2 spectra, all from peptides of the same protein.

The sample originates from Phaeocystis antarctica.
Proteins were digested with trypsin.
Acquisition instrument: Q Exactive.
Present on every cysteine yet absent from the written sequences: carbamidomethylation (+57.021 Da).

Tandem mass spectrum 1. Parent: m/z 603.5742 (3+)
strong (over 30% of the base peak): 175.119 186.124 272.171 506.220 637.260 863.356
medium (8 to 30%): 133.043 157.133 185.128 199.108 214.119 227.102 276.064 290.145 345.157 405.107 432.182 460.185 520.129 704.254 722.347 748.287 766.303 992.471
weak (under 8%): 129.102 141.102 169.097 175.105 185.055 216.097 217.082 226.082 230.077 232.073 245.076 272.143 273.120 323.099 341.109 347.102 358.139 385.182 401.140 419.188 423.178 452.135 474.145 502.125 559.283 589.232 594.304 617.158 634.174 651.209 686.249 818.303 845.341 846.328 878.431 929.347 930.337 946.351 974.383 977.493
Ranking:
1. LACDEDNQPEMSEDR, near certain, 99%
Peak annotations:
mz,ion
175.119,y1 +R
290.145,y2 +D
419.188,y3 +E
506.220,y4 +S
637.260,y5 +M
766.303,y6 +E
863.356,y7 +P
432.182,y7 2+
185.128,b2 +LA
345.157,b3 +C
460.185,b4 +D
589.232,b5 +E
704.254,b6 +D
818.303,b7 +N
946.351,b8 +Q
273.120,y2-NH3
748.287,y6-H2O
845.341,y7-H2O
846.328,y7-NH3
423.178,y7-H2O 2+
974.383,y8-NH3
686.249,b6-H2O
157.133,a2
199.108,int. PE-CO
217.082,int. SE
227.102,int. PE
230.077,int. DN
232.073,int. AC
245.076,int. DE
276.064,int. CD
347.102,int. ACD
405.107,int. CDE
474.145,int. DEDN
133.043,immonium C(cam)

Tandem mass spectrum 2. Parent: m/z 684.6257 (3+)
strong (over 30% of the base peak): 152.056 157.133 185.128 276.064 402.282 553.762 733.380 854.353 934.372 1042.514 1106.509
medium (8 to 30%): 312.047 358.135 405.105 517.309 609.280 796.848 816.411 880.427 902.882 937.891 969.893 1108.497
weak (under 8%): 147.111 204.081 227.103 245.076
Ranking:
1. LACDEDNQPEM[Oxidation]SEDRVK, near certain, 98%
Peak annotations:
mz,ion
147.111,y1 +K
402.282,y3 +RV
517.309,y4 +D
733.380,y6 +SE
880.427,y7 +M[Oxidation]
1106.509,y9 +PE
553.762,y9 2+
796.848,y13 2+
854.353,y14 2+ +D
934.372,y15 2+ +C
969.893,y16 2+ +A
185.128,b2 +LA
1042.514,y9-CH4SO
609.280,y10-NH3 2+
937.891,y16-CH4SO 2+
157.133,a2
227.103,int. PE
245.076,int. DE
276.064,int. CD
358.135,int. DNQ
405.105,int. CDE

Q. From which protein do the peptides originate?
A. Flavodoxin-like domain-containing protein (PANT1444_LOCUS19329, A0A6T7TZC0).

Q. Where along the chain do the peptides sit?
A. LACDEDNQPEMSEDR (175-189), LACDEDNQPEMSEDRVK (175-191).

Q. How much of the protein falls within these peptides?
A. Sequence coverage: 17/204 residues, 8%.